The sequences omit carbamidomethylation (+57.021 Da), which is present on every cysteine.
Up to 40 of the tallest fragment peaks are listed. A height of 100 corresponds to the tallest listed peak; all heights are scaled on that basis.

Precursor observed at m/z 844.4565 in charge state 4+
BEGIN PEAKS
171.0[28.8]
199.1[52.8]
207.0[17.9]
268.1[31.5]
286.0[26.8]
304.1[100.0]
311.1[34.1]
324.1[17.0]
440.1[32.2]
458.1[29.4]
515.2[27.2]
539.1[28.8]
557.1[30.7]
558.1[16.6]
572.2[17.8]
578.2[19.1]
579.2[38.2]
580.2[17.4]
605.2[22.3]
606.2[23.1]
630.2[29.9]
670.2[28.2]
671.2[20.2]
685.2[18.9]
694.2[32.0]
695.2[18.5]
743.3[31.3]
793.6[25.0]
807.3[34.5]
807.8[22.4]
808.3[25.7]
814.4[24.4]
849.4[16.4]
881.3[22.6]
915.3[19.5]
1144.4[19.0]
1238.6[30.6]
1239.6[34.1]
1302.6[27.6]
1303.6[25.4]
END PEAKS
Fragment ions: 579.2 -> y(5) | 694.2 -> y(6) +D | 807.3 -> y(7) +L | 1302.6 -> y(12) | 458.1 -> b(4) | 557.1 -> b(5) +V | 670.2 -> b(6) +I | 304.1 -> y(2)-18 | 311.1 -> b(3)-18 | 539.1 -> b(5)-18 | 440.1 -> b(4)-18 or y(8)(2+) | 580.2 -> y(5) M+1 | 695.2 -> y(6) M+1 | 1303.6 -> y(12) M+1
Peptide: EAQEVILPSTTGQLGILGGHAPLLTALDTGVM[+15.9949]R (prob. 90%)
PTMs: oxidation on M32
Chemical formula: C147H248N40O48S
Monoisotopic mass: 3373.7915 Da
Precursor error: +1.6 ppm
Bonds covered: 7 of 32
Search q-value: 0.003
Taxon: Trichodesmium erythraeum

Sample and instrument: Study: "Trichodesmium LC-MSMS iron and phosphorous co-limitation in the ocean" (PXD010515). Species sampled: Trichodesmium erythraeum IMS101. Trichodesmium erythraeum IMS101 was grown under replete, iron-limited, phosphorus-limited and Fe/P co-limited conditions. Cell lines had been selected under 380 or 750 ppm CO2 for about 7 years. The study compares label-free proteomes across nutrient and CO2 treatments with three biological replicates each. Sample details: strain: IMS101. Proteolytic enzyme: trypsin. Analysis was carried out on Orbitrap Fusion. Fragment masses are of low resolution, good to about 0.5 m/z.